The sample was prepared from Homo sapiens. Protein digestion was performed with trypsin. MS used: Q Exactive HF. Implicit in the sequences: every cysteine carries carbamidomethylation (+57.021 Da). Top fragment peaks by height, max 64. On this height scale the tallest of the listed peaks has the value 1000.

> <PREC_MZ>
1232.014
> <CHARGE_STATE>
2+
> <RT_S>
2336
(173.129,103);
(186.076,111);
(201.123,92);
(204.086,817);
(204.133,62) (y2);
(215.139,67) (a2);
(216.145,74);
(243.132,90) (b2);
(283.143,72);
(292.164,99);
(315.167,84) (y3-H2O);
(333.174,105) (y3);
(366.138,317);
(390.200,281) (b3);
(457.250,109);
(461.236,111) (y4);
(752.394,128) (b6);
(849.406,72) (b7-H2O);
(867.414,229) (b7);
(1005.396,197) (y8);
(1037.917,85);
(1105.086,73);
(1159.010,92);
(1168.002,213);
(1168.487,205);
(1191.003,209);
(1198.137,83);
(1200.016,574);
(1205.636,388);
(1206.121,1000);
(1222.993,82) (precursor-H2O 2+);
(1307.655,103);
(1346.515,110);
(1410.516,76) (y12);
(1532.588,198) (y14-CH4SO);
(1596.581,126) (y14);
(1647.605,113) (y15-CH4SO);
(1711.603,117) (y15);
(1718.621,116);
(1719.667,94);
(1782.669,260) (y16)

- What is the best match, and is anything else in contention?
  ELFYKADGESCSASM(ox)M(ox)YQEGK (0.99)

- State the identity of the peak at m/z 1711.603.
  Peak at m/z 1711.603, assigned y15: the last 15 residues (DGESCSASMMYQEGK), charge 1+.